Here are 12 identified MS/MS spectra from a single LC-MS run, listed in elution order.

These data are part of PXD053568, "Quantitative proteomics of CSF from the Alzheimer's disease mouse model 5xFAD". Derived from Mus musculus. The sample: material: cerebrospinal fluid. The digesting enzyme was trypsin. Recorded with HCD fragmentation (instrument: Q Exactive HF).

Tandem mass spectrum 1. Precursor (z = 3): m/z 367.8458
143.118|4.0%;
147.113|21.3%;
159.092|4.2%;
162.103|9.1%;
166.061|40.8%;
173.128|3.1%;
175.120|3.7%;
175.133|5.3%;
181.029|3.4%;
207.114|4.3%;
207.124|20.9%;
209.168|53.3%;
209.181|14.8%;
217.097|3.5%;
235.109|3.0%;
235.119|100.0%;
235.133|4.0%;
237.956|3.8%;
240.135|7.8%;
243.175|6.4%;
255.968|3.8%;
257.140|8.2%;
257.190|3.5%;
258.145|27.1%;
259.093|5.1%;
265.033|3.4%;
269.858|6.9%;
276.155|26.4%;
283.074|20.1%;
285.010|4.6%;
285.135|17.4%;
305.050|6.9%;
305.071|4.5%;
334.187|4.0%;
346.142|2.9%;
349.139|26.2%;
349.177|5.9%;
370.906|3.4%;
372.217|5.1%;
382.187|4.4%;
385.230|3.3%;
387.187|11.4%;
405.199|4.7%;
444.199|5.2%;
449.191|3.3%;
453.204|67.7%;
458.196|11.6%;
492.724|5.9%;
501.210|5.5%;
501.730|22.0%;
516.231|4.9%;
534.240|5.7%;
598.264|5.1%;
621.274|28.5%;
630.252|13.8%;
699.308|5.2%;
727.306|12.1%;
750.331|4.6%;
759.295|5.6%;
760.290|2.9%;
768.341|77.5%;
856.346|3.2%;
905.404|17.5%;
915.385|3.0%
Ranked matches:
1) VPHFSEEEK, confident
Precursor neutral mass: 1100.516 Da
Annotation:
ion	m/z
y1	147.113
y2	276.155
y3	405.199
y4	534.240
y5	621.274
y6	768.341
y7	905.404
y7++	453.204
y8++	501.730
b3	334.187
y2-H2O	258.145
y3-H2O	387.187
y4-H2O	516.231
y6-H2O	750.331
y7-H2O++	444.199
y8-H2O++	492.724
internal-PHF	382.187
internal-HFSE	501.210
internal-PHFSE	598.264
internal-PHFSEE	727.306

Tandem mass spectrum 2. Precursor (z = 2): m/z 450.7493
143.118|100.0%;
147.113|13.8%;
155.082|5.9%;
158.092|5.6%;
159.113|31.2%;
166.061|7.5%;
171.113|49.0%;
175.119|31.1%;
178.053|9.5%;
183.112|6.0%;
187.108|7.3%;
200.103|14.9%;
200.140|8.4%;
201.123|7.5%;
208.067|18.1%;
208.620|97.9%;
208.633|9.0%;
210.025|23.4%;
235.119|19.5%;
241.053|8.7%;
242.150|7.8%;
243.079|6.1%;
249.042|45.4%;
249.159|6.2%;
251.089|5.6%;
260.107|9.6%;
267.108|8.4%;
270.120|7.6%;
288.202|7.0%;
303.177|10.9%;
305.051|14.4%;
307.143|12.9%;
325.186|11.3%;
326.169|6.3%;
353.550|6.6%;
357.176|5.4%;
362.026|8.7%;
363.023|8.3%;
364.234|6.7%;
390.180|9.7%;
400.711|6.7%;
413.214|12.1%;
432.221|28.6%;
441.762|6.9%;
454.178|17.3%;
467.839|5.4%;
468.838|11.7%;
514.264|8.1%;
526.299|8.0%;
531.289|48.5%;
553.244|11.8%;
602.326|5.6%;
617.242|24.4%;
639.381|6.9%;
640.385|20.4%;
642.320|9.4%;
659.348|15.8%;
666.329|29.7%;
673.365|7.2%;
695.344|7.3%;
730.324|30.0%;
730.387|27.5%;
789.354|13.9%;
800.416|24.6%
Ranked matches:
1) GLAQVEAGR, confident
Precursor neutral mass: 899.484 Da
Annotation:
ion	m/z
y1	175.119
y3	303.177
y4	432.221
y5	531.289
y6	659.348
y7	730.387
b2	171.113
b3	242.150
y1-NH3	158.092
y5-NH3	514.264
y6-NH3	642.320
a2	143.118
internal-QVE	357.176

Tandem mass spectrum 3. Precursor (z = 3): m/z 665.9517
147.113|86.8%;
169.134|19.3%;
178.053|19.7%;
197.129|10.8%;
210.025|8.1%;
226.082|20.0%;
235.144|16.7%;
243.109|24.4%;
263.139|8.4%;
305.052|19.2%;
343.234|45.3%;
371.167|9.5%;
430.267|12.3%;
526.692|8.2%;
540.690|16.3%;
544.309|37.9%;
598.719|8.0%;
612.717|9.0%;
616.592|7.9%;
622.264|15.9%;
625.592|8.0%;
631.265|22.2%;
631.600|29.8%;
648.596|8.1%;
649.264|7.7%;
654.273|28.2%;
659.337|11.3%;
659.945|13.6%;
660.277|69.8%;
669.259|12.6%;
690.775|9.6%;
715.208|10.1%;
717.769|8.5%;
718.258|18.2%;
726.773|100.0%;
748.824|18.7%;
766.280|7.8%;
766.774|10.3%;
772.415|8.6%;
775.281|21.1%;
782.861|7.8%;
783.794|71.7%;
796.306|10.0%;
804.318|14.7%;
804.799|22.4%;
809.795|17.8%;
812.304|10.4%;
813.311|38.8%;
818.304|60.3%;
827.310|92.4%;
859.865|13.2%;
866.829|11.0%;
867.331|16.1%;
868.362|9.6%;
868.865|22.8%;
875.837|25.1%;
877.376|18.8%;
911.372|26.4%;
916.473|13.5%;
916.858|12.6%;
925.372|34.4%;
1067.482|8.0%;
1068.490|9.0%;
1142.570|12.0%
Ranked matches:
1) NQQEGVC[Carbamidomethyl]PEGSIDNSPVK with a calcium ion in place of two protons (+37.947 Da) (unlocalised), fairly confident
Precursor neutral mass: 1994.833 Da
Annotation:
ion	m/z
y1	147.113
y3	343.234
y4	430.267
y5	544.309
y6	659.337
y7	772.415
y9	916.473
y14++	748.824
y16++	877.376
b2	243.109
b3	371.167
y16-H2O++	868.362
y16-NH3++	868.865
b2-NH3	226.082
prec-H2O+++	659.945
prec-NH3+++	660.277

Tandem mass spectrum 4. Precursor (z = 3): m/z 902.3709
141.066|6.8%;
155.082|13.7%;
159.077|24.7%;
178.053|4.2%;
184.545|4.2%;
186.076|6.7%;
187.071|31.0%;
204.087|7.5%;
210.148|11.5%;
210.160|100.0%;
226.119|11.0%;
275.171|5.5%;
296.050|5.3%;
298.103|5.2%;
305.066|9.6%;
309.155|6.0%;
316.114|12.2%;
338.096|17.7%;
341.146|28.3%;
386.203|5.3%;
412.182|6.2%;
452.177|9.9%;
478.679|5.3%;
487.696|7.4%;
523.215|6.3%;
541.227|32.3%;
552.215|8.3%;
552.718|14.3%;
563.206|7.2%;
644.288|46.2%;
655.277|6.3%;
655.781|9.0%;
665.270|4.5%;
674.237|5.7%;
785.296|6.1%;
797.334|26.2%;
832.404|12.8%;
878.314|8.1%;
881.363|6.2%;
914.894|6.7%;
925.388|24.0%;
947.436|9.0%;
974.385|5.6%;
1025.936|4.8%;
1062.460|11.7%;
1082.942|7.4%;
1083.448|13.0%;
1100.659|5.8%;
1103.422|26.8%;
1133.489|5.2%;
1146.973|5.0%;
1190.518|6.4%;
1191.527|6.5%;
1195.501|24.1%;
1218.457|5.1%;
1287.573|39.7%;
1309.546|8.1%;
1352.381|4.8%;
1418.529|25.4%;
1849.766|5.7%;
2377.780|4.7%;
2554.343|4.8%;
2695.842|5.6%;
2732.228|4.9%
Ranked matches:
1) DAEPGADAEPGADAEPGADDAEEVEQK, carrying a sodium ion in place of a proton (+21.982 Da) at an undetermined site, fairly confident
Precursor neutral mass: 2704.091 Da
Annotation:
ion	m/z
y2	275.171
y7	832.404
y8	947.436
y9	1062.460
y10	1133.489
y11	1190.518
y12	1287.573
y12++	644.288
y18	1849.766
y18++	925.388
y21++	1082.942
y23++	1146.973
y24++	1195.501
y24+++	797.334
b2	187.071
b3	316.114
b6	541.227
b13	1218.457
b15	1418.529
y3-H2O	386.203
b3-H2O	298.103
b5-H2O	452.177
b6-H2O	523.215
a2	159.077
internal-PG	155.082
internal-PGA	226.119
internal-D[Cation:Na]AE	338.096
internal-PGAD	341.146
internal-PGADA	412.182
internal-PGAD[Cation:Na]AE	563.206
y21++ isotope	1083.448
y11 isotope	1191.527

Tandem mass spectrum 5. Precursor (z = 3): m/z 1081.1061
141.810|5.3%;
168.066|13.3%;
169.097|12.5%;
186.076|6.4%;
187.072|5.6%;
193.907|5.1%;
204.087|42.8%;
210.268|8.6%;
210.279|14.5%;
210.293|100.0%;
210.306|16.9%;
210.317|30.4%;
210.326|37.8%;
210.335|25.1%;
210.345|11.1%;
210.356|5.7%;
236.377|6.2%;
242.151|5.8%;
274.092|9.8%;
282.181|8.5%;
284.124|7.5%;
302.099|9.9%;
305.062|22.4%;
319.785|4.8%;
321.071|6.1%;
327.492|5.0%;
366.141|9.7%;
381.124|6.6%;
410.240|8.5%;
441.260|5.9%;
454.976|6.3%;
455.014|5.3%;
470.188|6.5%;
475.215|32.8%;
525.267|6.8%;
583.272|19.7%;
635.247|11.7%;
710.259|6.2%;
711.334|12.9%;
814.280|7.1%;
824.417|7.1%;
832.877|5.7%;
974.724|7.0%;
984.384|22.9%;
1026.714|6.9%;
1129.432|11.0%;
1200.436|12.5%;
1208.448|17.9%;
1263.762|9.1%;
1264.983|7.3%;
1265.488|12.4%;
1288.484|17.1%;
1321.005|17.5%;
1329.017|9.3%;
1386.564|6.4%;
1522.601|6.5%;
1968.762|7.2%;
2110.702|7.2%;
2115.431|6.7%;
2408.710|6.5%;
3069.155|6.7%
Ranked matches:
1) GEDPALQIC[Carbamidomethyl]C[Carbamidomethyl]QPSC[Carbamidomethyl]TPHPVC[Carbamidomethyl]C[Carbamidomethyl]HC[Carbamidomethyl]PGSQS isolated at M+2, fairly confident
Precursor neutral mass: 3240.296 Da (M+2 peak)
Annotation:
ion	m/z
y5	475.215
y6	635.247
y11	1288.484
y13	1522.601
y17++	984.384
y20++	1208.448
y21++	1264.983
y22++	1329.017
b2	187.072
b3	302.099
b5	470.188
b6	583.272
b7	711.334
b8	824.417
internal-PAL	282.181
internal-DPA	284.124
internal-PALQ	410.240
internal-PVC[Carbamidomethyl]C[Carbamidomethyl]HC[Carbamidomethyl]	814.280
y21++ isotope	1265.488

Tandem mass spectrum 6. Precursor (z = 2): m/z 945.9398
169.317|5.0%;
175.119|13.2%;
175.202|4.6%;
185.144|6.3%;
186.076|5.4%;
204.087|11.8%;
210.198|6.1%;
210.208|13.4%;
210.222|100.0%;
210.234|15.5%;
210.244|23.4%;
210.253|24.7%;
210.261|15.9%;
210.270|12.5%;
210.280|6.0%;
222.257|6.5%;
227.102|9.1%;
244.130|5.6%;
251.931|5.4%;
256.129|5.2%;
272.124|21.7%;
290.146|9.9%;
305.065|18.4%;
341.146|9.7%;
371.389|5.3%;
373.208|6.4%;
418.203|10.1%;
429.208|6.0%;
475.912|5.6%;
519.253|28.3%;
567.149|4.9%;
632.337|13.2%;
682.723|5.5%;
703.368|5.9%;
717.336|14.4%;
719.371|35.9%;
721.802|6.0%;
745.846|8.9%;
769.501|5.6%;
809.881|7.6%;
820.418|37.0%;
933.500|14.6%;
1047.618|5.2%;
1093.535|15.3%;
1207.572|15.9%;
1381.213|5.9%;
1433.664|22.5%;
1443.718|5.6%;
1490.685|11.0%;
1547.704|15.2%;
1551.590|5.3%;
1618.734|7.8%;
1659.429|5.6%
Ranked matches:
1) DGVAGGPENC[Carbamidomethyl]LTSLTQDR isolated at M+1, confident
Precursor neutral mass: 1889.865 Da (M+1 peak)
Annotation:
ion	m/z
y1	175.119
y2	290.146
y3	418.203
y4	519.253
y5	632.337
y6	719.371
y7	820.418
y8	933.500
y9	1093.535
y10	1207.572
y12	1433.664
y12++	717.336
y13	1490.685
y13++	745.846
y14	1547.704
y15	1618.734
y15++	809.881
b3	272.124
a3	244.130
internal-PE	227.102
internal-PEN	341.146

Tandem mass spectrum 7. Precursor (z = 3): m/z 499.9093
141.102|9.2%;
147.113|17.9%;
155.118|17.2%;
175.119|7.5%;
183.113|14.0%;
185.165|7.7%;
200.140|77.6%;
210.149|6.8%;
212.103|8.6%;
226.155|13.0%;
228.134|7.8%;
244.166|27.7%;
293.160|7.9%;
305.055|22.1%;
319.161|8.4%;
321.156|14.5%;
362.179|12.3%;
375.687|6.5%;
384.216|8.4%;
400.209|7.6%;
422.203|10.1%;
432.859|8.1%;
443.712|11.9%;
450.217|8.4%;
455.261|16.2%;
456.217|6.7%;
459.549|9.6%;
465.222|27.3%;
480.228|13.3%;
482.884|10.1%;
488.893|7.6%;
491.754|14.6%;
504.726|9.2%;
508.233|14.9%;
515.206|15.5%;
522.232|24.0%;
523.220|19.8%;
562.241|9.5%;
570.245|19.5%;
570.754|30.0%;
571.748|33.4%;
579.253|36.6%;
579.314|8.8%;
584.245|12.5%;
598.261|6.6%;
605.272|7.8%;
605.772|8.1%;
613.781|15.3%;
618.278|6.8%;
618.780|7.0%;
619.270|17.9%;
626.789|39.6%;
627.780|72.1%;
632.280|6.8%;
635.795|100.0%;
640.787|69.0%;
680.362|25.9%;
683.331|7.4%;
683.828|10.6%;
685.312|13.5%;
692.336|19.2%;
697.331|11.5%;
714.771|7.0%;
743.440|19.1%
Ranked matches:
1) NILMQLYEPNPK plus a calcium ion in place of two protons (+37.947 Da), site not determined, fairly confident
Precursor neutral mass: 1496.706 Da
Annotation:
ion	m/z
y1	147.113
y2	244.166
y4	455.261
y9++	579.253
y10++	635.795
y11++	692.336
b2	228.134
y2-H2O	226.155
y8-H2O++	504.726
y9-H2O++	570.245
y10-H2O++	626.789
y11-H2O++	683.331
y11-NH3++	683.828
a2	200.140

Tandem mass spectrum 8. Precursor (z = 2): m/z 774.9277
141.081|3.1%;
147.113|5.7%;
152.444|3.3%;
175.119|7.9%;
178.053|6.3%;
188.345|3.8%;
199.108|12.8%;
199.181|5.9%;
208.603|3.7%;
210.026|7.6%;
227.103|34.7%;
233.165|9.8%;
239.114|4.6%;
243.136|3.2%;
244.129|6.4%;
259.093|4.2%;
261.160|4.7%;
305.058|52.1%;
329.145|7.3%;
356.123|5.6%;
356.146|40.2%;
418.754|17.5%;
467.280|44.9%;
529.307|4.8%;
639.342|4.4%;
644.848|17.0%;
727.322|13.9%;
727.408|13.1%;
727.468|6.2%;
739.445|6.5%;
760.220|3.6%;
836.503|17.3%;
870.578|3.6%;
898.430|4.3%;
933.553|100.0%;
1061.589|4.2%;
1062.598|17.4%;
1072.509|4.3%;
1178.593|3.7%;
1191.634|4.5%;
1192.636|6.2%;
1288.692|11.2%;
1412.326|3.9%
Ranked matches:
1) LFPEEPPPLSVAPR, confident
Precursor neutral mass: 1547.841 Da
Annotation:
ion	m/z
y1	175.119
y5	529.307
y7	739.445
y8	836.503
y8++	418.754
y9	933.553
y9++	467.280
y10	1062.598
y11	1191.634
y12	1288.692
y12++	644.848
b2	261.160
a2	233.165
internal-PE-CO	199.108
internal-PE	227.103
internal-EE	259.093
internal-PEE	356.146
y11 isotope	1192.636

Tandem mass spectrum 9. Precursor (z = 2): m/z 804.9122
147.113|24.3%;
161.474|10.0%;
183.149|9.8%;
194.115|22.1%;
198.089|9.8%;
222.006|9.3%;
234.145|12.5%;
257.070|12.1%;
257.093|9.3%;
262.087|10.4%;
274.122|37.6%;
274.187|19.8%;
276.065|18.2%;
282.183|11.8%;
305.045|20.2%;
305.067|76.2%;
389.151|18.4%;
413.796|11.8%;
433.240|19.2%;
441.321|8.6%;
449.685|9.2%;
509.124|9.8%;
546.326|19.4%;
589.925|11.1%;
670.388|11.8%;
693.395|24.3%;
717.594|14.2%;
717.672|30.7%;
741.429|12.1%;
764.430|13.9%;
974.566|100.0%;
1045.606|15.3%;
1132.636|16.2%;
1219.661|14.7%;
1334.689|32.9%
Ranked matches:
1) LC[Carbamidomethyl]DSSAPLAFLQASK isolated at M+1, confident
Precursor neutral mass: 1607.810 Da (M+1 peak)
Annotation:
ion	m/z
y1	147.113
y2	234.145
y4	433.240
y5	546.326
y6	693.395
y7	764.430
y9	974.566
y10	1045.606
y11	1132.636
y12	1219.661
y13	1334.689
b2	274.122
b3	389.151
internal-C[Carbamidomethyl]D	276.065
internal-APL	282.183
internal-PLAFLQ	670.388

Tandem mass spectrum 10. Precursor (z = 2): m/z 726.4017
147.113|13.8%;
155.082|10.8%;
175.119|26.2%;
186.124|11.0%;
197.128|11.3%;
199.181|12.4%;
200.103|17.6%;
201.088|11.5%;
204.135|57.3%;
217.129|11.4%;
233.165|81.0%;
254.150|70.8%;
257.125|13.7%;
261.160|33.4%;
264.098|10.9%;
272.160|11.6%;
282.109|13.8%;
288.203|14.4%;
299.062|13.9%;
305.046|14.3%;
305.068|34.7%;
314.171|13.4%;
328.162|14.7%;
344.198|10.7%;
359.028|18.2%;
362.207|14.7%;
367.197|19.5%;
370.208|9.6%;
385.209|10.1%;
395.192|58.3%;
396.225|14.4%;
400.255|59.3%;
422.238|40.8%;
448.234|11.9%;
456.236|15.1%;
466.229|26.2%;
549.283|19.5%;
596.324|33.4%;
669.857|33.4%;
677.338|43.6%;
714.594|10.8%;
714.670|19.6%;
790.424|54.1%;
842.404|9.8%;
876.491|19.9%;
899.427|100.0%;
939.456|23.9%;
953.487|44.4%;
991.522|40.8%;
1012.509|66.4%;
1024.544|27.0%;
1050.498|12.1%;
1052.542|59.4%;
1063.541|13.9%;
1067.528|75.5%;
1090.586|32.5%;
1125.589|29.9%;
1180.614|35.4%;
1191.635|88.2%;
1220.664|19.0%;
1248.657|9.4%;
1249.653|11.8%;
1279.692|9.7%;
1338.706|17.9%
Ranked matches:
1) IFTVDNNLLPVGK + a sodium ion in place of a proton (+21.982 Da) (site open), fairly confident
Precursor neutral mass: 1450.789 Da
Annotation:
ion	m/z
y1	147.113
y2	204.135
y4	400.255
y9	991.522
y10	1090.586
y11	1191.635
y11++	596.324
y12	1338.706
y12++	669.857
b2	261.160
b3	362.207
b8	939.456
b9	1052.542
b11	1248.657
y2-H2O	186.124
b3-H2O	344.198
a2	233.165
a9	1024.544
a11	1220.664
internal-PVG	254.150
b11 isotope	1249.653

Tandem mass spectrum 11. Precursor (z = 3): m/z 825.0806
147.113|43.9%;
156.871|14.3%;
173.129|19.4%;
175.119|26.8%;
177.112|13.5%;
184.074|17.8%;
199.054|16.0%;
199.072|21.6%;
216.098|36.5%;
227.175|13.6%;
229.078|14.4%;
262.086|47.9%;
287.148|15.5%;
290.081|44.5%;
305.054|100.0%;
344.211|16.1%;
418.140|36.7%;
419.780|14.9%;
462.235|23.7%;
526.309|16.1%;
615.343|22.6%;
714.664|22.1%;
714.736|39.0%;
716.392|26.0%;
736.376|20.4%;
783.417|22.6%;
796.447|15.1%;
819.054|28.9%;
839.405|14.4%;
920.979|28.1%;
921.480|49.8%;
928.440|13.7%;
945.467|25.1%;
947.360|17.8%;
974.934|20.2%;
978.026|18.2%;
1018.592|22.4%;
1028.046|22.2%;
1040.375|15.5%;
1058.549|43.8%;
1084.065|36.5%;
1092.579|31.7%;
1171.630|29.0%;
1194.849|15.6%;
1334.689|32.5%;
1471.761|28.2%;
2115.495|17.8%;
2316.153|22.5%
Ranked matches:
1) C[Carbamidomethyl]EQTLAVQAHYILNDEAVLER isolated at M+1, confident
Precursor neutral mass: 2472.220 Da (M+1 peak)
Annotation:
ion	m/z
y1	175.119
y6	716.392
y8	945.467
y9	1058.549
y10	1171.630
y11	1334.689
y12	1471.761
y12++	736.376
y16++	920.979
y18++	1028.046
b2	290.081
b3	418.140
y8-NH3	928.440
a2	262.086
y16++ isotope	921.480

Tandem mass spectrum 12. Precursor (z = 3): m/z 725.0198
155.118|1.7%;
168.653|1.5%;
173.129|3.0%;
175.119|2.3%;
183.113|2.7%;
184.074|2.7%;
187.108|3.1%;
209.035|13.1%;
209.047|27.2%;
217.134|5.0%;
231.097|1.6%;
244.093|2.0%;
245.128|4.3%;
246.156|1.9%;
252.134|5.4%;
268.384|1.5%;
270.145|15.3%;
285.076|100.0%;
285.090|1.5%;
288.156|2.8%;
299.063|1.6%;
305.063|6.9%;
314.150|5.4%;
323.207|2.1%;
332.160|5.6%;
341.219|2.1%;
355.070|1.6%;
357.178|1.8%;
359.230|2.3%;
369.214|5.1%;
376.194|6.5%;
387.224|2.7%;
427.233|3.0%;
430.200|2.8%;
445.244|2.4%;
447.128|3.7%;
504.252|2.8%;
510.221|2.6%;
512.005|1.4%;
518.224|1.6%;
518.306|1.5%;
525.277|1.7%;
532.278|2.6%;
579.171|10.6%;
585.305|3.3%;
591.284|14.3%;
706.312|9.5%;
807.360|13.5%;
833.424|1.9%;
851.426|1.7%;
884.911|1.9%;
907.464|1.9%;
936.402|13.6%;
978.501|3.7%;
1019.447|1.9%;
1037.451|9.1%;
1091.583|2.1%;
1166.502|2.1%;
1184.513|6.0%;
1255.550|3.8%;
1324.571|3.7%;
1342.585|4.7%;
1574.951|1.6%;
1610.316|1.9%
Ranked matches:
1) VSTVPFSISAFTETDSQSNR, confident
Precursor neutral mass: 2172.038 Da
Annotation:
ion	m/z
y1	175.119
y3	376.194
y4	504.252
y5	591.284
y6	706.312
y7	807.360
y8	936.402
y9	1037.451
y10	1184.513
y11	1255.550
y12	1342.585
b2	187.108
b3	288.156
b4	387.224
y9-H2O	1019.447
y9-H2O++	510.221
y10-H2O	1166.502
y12-H2O	1324.571
y16-H2O++	884.911
b3-H2O	270.145
b4-H2O	369.214
a4	359.230
internal-PFS-H2O	314.150
internal-PFS	332.160
internal-TVPF	445.244
internal-PFSIS	532.278